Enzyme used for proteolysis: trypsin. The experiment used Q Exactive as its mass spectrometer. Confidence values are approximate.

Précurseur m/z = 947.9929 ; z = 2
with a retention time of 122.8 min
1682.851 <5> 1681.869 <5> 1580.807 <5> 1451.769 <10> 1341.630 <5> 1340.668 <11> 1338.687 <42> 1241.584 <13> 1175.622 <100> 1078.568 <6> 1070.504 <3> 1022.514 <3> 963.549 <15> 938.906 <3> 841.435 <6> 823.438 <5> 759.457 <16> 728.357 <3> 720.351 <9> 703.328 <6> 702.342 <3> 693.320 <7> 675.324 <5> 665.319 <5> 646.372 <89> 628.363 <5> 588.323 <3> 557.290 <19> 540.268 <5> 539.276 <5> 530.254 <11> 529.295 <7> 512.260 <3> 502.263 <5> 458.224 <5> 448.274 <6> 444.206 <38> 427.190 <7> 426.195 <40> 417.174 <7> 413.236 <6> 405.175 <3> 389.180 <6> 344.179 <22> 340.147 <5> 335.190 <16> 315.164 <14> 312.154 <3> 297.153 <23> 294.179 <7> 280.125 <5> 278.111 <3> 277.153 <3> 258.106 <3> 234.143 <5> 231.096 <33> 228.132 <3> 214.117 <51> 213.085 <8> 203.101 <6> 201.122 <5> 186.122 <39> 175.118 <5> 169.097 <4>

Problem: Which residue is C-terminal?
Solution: K = lysine.

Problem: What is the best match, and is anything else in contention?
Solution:
#1 NVTEIYPDGFLPTITSK (prob. 0.99)

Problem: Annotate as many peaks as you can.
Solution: 186.122 = a2+, 201.122 = internal VT, 203.101 = internal TE-CO, 213.085 = internal PD, 214.117 = b2+, 231.096 = internal TE, 234.143 = y2+, 277.153 = internal IY, 297.153 = b3-H2O+, 315.164 = b3+, 335.190 = y3+, 344.179 = internal TEI, 413.236 = internal PTIT, 417.174 = internal PDGF, 426.195 = b4-H2O+, 444.206 = b4+, 448.274 = y4+, 529.295 = a5+, 530.254 = internal PDGFL, 539.276 = b5-H2O+, 540.268 = b5-NH3+, 557.290 = b5+, 628.363 = y6-H2O+, 646.372 = y6+, 702.342 = b6-H2O+, 703.328 = b6-NH3+, 720.351 = b6+, 759.457 = y7+, 841.435 = y15++, 963.549 = y9+, 1078.568 = y10+, 1175.622 = y11+, 1338.687 = y12+, 1451.769 = y13+, 1580.807 = y14+, 1681.869 = y15+

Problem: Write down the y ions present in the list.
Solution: y2, y3, y4, y6, y7, y9, y10, y11, y12, y13, y14 and y15.